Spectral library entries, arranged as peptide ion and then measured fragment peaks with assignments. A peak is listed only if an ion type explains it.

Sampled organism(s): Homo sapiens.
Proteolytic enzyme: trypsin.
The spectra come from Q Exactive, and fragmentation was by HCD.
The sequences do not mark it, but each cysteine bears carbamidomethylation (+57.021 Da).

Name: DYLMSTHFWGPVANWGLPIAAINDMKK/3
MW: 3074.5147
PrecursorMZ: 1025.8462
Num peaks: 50
129.102 5 y1-H2O
147.113 2 y1
159.092 21 imm. W
183.149 16 LP-CO internal
211.144 8 LP internal
244.108 4 WG internal
251.102 10 a2
254.150 3 GPV internal
273.134 3 NW-CO internal
275.207 3 y2
279.097 14 b2
282.181 5 PIA internal
301.129 6 NW internal
353.218 6 PIAA internal
358.150 6 NWG internal
392.181 12 b3
406.248 4 y3
429.188 2 ANWG internal
466.302 3 PIAAI internal
521.274 3 y4
550.809 20 y10^2
635.317 10 y5
668.294 4 b11^2
748.401 8 y6
753.347 2 b13^2
819.438 13 y7
830.347 2 b7-H2O
848.359 5 b7
890.475 28 y8
903.407 5 b15^2
923.405 8 b16-NH3^2
931.919 3 b16^2
967.432 2 a8
995.427 14 b8
1003.559 8 y9
1082.600 4 y10-H2O
1083.593 4 y10-NH3
1100.611 100 y10
1153.509 3 a9
1181.507 17 b9
1213.694 5 y11
1238.528 18 b10
1270.718 20 y12
1434.649 9 b12
1456.799 5 y13
1505.688 8 b13
1570.840 3 y14
1619.729 12 b14
1862.835 2 b16
1975.922 4 b17
Match probability: 99%

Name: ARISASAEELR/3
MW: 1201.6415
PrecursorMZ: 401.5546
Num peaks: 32
102.055 29 imm. E
112.087 5 imm. R-NH3
131.081 21 SA-CO internal
158.092 16 y1-NH3
159.076 13 SA internal
173.092 12 AE-CO internal
175.119 64 y1
201.087 12 AE internal
211.119 15 b2-NH3
228.145 10 b2
259.092 5 EE internal
271.177 11 y2-NH3
288.203 66 y2
399.234 13 y3-H2O
410.251 13 b4-H2O
417.245 64 y3
428.261 24 b4
471.303 42 a5
499.298 54 b5
528.277 35 y4-H2O
546.287 100 y4
558.335 22 a6
568.319 55 b6-H2O
586.330 45 b6
599.312 6 y5-H2O
617.324 52 y5
629.372 25 a7
639.355 7 b7-H2O
657.367 27 b7
686.346 7 y6-H2O
704.356 19 y6
786.412 6 b8
Match probability: 99%

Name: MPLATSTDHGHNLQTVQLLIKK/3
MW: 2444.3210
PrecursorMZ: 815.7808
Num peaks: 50
104.053 49 imm. M
110.071 8 imm. H
129.102 57 y1-H2O
130.086 8 y1-NH3
147.113 14 y1
183.149 34 PL-CO internal
201.105 26 a2
211.144 26 PL internal
229.101 22 b2
242.186 10 IK internal
257.197 7 y2-H2O
275.208 40 y2
282.181 30 PLA internal
324.174 10 b3-H2O
342.184 69 b3
385.226 8 a4
388.291 18 y3
413.221 22 b4
501.375 13 y4
614.460 8 y5
631.782 16 b12^2
688.325 10 b13^2
702.057 7 y19^3
742.517 12 y6
746.452 10 y13^2
752.352 13 b14^2
772.099 51 y21^3
793.873 13 b15-H2O^2
810.110 14 parent-NH3^3
841.585 10 y7
843.402 7 b16-H2O^2
852.410 7 b16^2
916.440 27 b17^2
923.020 11 y16^2
942.632 23 y8
966.534 33 y17^2
972.984 17 b18^2
1008.051 11 y18-H2O^2
1017.058 75 y18^2
1043.571 17 y19-H2O^2
1044.070 24 y19-NH3^2
1052.577 100 y19^2
1070.691 22 y9
1100.111 10 y20-H2O^2
1109.119 62 y20^2
1149.139 11 y21-NH3^2
1157.646 44 y21^2
1183.775 17 y10
1297.819 18 y11
1491.899 8 y13
Match probability: 99%